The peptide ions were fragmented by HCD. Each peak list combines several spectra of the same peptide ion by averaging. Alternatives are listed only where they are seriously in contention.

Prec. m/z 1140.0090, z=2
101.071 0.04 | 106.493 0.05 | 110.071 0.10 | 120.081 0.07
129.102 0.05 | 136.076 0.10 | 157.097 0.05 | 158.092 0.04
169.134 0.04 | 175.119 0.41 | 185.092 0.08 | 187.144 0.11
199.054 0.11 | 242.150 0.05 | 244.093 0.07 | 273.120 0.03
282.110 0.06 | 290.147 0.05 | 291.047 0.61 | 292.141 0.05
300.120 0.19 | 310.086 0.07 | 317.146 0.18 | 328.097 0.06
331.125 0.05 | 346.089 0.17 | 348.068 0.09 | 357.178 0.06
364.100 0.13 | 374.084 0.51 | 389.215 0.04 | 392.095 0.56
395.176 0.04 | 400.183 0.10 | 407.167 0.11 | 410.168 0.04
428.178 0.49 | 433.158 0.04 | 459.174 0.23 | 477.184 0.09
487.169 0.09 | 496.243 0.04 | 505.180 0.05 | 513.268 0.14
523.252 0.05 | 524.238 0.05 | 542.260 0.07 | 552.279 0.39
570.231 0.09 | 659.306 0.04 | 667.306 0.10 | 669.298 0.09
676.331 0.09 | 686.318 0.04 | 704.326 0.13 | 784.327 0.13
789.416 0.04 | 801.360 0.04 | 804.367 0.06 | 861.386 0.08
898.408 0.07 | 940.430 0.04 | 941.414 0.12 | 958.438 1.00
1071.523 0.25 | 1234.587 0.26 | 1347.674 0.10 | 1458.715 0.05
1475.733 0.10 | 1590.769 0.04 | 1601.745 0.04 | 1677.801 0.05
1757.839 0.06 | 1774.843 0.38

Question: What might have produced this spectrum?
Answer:
* C(pyrocam)M(ox)TIPSDQLYLPGHDYVDR	secure, 99%

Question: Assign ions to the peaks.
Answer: 101.071 [imm Q] | 110.071 [imm H] | 136.076 [imm Y] | 157.097 [int PS-CO] | 158.092 [y1-NH3] | 175.119 [y1] | 185.092 [int PS] | 242.150 [int QL] | 244.093 [int DQ] | 273.120 [y2-NH3] | 282.110 [int PSD-H2O] | 290.147 [y2] | 291.047 [b2] | 292.141 [int PGH] | 300.120 [int PSD] | 328.097 [b3-CH4SO] | 331.125 [int SDQ] | 357.178 [int DQL] | 364.100 [a3] | 374.084 [b3-H2O] | 389.215 [y3] | 392.095 [b3] | 407.167 [int PGHD] | 428.178 [int PSDQ] | 477.184 [a4] | 487.169 [b4-H2O] | 505.180 [b4] | 552.279 [y4] | 570.231 [int PGHDY] | 667.306 [y5] | 669.298 [int PGHDYV] | 704.326 [int PSDQLY] | 804.367 [y6] | 861.386 [y7] | 940.430 [y8-H2O] | 941.414 [y8-NH3] | 958.438 [y8] | 1071.523 [y9] | 1234.587 [y10] | 1347.674 [y11] | 1458.715 [y12-NH3] | 1475.733 [y12] | 1590.769 [y13] | 1677.801 [y14] | 1774.843 [y15]

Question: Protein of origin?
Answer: Fructose-bisphosphate aldolase class 1 (fbaB, P0A991), residues 20 to 38.

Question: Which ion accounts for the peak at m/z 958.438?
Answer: It is y8 at m/z 958.438: the last 8 residues (PGHDYVDR), charge 1+.

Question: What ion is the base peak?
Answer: What appears at m/z 958.438 is y8, namely the last 8 residues (PGHDYVDR), charge 1+.

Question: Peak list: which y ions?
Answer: y1, y2, y3, y4, y5, y6, y7, y8, y9, y10, y11, y12, y13, y14 and y15.